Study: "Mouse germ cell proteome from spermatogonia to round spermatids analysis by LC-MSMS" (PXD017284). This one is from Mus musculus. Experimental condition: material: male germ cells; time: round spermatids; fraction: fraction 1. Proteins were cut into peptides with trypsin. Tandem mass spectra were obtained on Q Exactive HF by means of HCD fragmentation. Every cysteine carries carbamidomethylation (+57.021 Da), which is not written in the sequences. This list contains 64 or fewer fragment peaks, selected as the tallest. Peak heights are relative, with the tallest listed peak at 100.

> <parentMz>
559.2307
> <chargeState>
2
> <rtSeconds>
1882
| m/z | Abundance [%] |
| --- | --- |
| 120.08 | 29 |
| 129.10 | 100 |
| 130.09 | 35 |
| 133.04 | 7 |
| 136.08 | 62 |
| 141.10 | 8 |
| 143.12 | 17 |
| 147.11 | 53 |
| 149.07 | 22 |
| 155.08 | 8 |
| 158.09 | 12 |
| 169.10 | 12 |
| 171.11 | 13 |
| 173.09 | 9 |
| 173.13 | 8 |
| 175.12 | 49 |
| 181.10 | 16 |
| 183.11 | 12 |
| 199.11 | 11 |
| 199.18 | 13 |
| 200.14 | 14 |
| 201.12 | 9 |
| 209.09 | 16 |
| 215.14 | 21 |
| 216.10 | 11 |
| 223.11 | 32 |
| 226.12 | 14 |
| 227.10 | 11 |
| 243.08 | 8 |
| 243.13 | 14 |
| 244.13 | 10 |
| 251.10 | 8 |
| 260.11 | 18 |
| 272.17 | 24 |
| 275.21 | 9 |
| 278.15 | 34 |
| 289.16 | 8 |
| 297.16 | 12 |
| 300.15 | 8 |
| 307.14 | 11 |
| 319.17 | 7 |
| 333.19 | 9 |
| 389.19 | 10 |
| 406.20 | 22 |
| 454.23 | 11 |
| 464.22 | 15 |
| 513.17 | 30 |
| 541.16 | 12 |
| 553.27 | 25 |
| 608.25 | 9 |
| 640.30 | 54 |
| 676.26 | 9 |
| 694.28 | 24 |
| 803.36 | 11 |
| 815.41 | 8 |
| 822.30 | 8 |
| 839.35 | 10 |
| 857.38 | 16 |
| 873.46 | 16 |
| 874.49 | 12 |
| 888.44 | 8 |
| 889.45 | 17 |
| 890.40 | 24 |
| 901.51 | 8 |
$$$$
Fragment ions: 147.11 is y1 +K, 278.15 is y2 +M, 464.22 is y4 +GE, 260.11 is b2 +MQ, 129.10 is y1-H2O, 130.09 is y1-NH3, 389.19 is y3-H2O, 243.08 is b2-NH3, 822.30 is b8-H2O
Best match: MQAGEIGEMK with an aluminium ion in place of three protons (+23.958 Da); the site is not settled
Match probability: 0.90
Protein's organism: Mus musculus
Measured neutral mass: 1116.447 Da